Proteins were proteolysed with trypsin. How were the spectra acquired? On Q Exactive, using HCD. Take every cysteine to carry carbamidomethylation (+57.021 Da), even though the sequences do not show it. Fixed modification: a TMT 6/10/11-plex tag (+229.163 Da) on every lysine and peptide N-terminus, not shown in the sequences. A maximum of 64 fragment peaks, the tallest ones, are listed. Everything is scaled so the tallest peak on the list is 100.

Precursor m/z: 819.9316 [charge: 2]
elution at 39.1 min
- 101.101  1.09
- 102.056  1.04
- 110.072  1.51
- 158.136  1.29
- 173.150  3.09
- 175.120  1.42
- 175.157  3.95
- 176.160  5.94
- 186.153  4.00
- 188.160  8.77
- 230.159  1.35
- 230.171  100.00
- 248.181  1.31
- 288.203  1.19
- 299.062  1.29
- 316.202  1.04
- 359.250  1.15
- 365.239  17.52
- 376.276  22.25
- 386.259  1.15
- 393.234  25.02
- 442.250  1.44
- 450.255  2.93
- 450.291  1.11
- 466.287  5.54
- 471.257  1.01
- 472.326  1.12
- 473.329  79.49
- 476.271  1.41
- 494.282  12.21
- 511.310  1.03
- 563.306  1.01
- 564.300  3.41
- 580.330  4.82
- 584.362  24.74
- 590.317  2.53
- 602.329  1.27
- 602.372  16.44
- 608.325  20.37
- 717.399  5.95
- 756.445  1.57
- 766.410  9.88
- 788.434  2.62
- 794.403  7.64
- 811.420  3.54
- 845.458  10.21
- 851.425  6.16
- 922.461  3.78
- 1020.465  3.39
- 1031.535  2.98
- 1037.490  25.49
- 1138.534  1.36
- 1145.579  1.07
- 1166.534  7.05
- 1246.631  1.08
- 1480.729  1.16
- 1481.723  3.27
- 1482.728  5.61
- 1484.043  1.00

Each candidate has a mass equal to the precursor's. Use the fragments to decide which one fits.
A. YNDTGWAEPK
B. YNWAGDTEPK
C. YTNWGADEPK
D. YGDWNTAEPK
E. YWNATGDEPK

Result: C, YTNWGADEPK. How many b and y ions match? 7 for A, 7 for B, 17 for C, 8 for D and 9 for E.

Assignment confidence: confident
Peaks accounted for: {"Imm-E": 102.056, "intact tag": 230.171, "y1-17": 359.250, "a1": 365.239, "y1": 376.276, "b1": 393.234, "a2": 466.287, "y2": 473.329, "b2-18": 476.271, "b2": 494.282, "a3": 580.330, "y3-18": 584.362, "b3-18": 590.317, "y3": 602.372, "b3": 608.325, "y4": 717.399, "a4": 766.410, "y5": 788.434, "b4": 794.403, "precursor-17^2": 811.420, "y6": 845.458, "b5": 851.425, "b6": 922.461, "b7-17": 1020.465, "y7": 1031.535, "b7": 1037.490, "a8": 1138.534, "y8": 1145.579, "b8": 1166.534, "y9": 1246.631}